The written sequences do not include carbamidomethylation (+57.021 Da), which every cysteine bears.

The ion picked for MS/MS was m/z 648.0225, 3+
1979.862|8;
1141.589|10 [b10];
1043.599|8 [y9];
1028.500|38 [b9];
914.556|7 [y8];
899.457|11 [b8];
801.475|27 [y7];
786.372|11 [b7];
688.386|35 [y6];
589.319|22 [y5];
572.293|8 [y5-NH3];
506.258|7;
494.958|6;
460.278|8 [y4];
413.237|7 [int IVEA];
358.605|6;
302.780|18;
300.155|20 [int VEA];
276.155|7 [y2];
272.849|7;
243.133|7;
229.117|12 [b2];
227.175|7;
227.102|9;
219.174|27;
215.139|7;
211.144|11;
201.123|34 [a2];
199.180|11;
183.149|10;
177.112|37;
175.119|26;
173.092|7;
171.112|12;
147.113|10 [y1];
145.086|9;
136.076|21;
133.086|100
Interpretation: LDSNREALELIVEAIEK
Confidence: 0.99
Chemical formula: C84H144N22O30; Bonds covered: 10 of 16; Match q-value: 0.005; Precursor neutral mass: 1941.046 Da

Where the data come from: Sample conditions: organism: Homo sapiens (ancient); material: dental calculus; extract: demineralized, SP3 protein extraction. Protease used: trypsin. Mass spectrometer used: Q Exactive.